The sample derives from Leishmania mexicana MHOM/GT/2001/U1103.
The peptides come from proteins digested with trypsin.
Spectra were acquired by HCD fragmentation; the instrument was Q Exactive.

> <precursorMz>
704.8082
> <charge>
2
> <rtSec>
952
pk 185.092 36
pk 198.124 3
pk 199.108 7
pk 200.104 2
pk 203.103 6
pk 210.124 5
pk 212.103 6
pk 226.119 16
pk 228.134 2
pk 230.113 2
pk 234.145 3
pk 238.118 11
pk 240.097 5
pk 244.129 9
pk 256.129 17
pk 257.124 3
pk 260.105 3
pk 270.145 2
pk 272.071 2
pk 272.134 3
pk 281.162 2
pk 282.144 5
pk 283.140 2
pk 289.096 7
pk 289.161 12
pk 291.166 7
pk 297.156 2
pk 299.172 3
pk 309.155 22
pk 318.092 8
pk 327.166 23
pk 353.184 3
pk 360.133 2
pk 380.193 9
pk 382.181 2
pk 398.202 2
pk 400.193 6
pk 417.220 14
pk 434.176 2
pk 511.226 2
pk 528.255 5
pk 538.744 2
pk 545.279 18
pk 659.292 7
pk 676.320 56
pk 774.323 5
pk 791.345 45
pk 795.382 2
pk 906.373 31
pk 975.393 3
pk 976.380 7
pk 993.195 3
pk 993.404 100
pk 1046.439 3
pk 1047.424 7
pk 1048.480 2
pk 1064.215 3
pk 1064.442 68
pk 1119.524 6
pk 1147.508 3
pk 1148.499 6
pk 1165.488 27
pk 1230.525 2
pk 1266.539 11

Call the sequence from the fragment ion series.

The precursor has m/z 704.8082 and charge 2+, which gives a neutral mass of 1407.602 Da.

Beginning at water plus a proton (19.018), read the y ions from the C-terminus:
y2 289.161: +270.143 = perhaps N + R (order unknown)
y3 417.220: +128.059 = Q
y4 545.279: +128.059 = Q
y5 676.320: +131.041 = M
y6 791.345: +115.025 = D
y7 906.373: +115.028 = D
y8 993.404: +87.031 = S
y9 1064.442: +71.038 = A
y10 1165.488: +101.046 = T
y11 1266.539: +101.051 = T
Subtracting the last y ion from MH+: 142.07 = a mass that would fit A + A

Together the steps give <142.07>TTASDDMQQ<270.143>, with each open stretch written as its mass.

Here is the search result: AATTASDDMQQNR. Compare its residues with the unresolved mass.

- AA: calculated 142.074, observed 142.07
- NR: calculated 270.144, observed 270.143
The whole peptide comes to 1407.605 Da, against 1407.602 measured.

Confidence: secure
Marked peaks: 185.092 = int TT-H2O; 203.103 = int TT; 226.119 = b3-H2O; 244.129 = b3; 257.124 = int QQ; 260.105 = int MQ; 272.134 = y2-NH3; 289.161 = y2; 318.092 = int SDD; 327.166 = b4-H2O; 398.202 = b5-H2O; 400.193 = y3-NH3; 417.220 = y3; 528.255 = y4-NH3; 545.279 = y4; 659.292 = y5-NH3; 676.320 = y5; 774.323 = y6-NH3; 791.345 = y6; 906.373 = y7; 975.393 = y8-H2O; 976.380 = y8-NH3; 993.404 = y8; 1046.439 = y9-H2O; 1047.424 = y9-NH3; 1064.442 = y9; 1165.488 = y10; 1266.539 = y11